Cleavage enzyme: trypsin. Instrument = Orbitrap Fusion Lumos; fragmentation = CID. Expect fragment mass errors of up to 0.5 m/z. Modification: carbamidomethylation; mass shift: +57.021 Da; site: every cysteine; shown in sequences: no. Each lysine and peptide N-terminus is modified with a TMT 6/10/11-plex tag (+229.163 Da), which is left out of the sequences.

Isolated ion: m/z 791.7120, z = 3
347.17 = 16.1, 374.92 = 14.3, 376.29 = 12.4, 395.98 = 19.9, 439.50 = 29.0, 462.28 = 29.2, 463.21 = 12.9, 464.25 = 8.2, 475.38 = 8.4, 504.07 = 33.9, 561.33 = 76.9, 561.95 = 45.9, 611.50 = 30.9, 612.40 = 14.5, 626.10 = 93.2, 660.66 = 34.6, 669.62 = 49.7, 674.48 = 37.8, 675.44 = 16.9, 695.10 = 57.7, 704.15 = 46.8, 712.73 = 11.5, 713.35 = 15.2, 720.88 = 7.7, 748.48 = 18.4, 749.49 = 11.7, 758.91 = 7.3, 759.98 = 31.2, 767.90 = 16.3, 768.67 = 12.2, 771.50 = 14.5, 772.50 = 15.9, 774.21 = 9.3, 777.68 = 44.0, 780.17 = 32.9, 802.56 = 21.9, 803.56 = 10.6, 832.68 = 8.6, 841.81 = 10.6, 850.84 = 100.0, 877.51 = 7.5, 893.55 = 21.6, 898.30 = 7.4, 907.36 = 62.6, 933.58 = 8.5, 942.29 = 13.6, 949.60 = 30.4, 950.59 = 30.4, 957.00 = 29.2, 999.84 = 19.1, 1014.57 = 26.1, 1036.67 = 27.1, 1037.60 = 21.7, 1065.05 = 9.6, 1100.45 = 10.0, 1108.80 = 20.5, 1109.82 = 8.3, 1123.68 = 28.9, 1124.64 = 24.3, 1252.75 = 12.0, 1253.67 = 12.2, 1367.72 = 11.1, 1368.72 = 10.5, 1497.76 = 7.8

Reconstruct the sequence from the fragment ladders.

With m/z 791.7120 and charge 3+, the precursor has a neutral mass of 2372.114 Da.

y series, read from the C-terminus, starting from water plus a proton (19.018):
y? 347.17: +328.15 = a gap of unknown composition
y? 462.28: +115.11 = D
y? 561.33: +99.05 = V
y? 674.48: +113.15 = L/I
y? 802.56: +128.08 = Q
y? 949.60: +147.04 = F
y? 1036.67: +87.07 = S
y? 1123.68: +87.01 = S
y? 1252.75: +129.07 = E
y? 1367.72: +114.97 = D
Last y ion to MH+: 1005.40 = a gap of unknown composition

b ladder (N-terminus first), start = proton (1.007):
b? 611.50: +610.49 = a gap of unknown composition
b? 748.48: +136.98 = H
b? 877.51: +129.03 = E

From b 877.51, y 1367.72 and the neutral mass: 128.90 = E

Reading, N- to C-terminus: [gap 610.49]HEEDESSFQLVD[gap 328.15] (unresolved stretches are given as masses). I and L are not distinguished.

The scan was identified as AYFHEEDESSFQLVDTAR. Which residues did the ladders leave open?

610.49: [TMT6plex]-AYF, 610.332 by calculation
328.15: TAR, 328.186 by calculation
Its calculated mass is 2372.112 Da, and the precursor gives 2372.114.

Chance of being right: 99%
Peak identities: [(347.17, "y3"), (374.92, "b4^2+"), (439.50, "b5^2+"), (462.28, "y4"), (475.38, "y8^2+"), (504.07, "b6^2+"), (561.33, "y5"), (611.50, "b3"), (612.40, "b3 13C"), (626.10, "b8^2+"), (660.66, "b9-H2O^2+"), (669.62, "b9^2+"), (674.48, "y6"), (675.44, "y6 13C"), (704.15, "b10-H2O^2+"), (748.48, "b4"), (777.68, "b11-H2O^2+"), (802.56, "y7"), (803.56, "y7 13C"), (850.84, "b12^2+"), (877.51, "b5"), (907.36, "b13^2+"), (949.60, "y8"), (1036.67, "y9"), (1037.60, "y9 13C"), (1100.45, "b17^2+"), (1123.68, "y10"), (1124.64, "y10 13C"), (1252.75, "y11"), (1367.72, "y12"), (1368.72, "y12 13C")]